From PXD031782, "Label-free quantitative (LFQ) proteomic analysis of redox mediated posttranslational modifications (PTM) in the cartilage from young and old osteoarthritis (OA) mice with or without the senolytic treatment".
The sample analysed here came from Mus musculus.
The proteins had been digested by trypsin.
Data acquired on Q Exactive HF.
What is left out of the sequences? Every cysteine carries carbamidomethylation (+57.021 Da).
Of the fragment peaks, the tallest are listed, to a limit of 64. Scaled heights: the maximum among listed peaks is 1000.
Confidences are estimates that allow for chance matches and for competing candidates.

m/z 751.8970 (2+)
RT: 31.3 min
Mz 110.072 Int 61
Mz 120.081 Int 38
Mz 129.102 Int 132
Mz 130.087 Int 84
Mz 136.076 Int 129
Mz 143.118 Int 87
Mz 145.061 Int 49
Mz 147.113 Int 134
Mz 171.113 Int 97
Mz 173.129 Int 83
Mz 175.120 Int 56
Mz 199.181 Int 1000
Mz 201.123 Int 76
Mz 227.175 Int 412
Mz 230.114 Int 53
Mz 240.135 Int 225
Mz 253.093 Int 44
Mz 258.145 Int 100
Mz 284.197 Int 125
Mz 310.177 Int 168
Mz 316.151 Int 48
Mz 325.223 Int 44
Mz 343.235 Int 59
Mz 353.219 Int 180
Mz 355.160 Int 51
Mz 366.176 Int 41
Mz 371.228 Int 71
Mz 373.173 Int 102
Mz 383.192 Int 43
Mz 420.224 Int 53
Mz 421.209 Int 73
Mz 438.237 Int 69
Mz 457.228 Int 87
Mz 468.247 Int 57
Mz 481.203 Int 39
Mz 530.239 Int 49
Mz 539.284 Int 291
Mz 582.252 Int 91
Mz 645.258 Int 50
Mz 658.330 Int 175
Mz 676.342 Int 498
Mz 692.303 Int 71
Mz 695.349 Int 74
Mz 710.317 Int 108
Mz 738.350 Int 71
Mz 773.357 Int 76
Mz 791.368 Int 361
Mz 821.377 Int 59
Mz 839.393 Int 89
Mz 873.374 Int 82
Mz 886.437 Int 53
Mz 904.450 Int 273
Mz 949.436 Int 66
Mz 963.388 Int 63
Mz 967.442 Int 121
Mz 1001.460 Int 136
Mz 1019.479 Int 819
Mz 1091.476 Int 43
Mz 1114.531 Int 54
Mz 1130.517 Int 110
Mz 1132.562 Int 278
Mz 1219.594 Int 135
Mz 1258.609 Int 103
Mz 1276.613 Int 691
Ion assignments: 147.113 y1 +K; 310.177 y2 +Y; 438.237 y3 +Q; 539.284 y4 +T; 676.342 y5 +H; 791.368 y6 +D; 904.450 y7 +I; 1019.479 y8 +D; 1132.562 y9 +I; 1219.594 y10 +S; 1276.613 y11 +G; 695.349 y12²⁺ +L; 227.175 b2 +LL; 284.197 b3 +G; 371.228 b4 +S; 129.102 y1-H2O; 130.087 y1-NH3; 420.224 y3-H2O; 421.209 y3-NH3; 658.330 y5-H2O; 773.357 y6-H2O; 886.437 y7-H2O; 1001.460 y8-H2O; 1258.609 y11-H2O; 353.219 b4-H2O; 199.181 a2; 343.235 a4; 143.118 internal-LG-CO; 145.061 internal-GS; 171.113 internal-LG; 173.129 internal-SI-CO; 201.123 internal-SI; 230.114 internal-TQ; 240.135 internal-LGS-H2O; 253.093 internal-DH; 258.145 internal-LGS; 316.151 internal-SID; 366.176 internal-IDH; 373.173 internal-GSID; 457.228 internal-IDID; 481.203 internal-DIDH; 530.239 internal-HTQY; 110.072 imm(H); 136.076 imm(Y)
Best hit: LLGSIDIDHTQYK
Confidence: 99%
Modifications: none; Calculated mass: 1501.7777 Da; Share of listed intensity explained: 85%; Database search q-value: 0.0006; Precursor neutral mass: 1501.779 Da; Order not shown by the fragments: none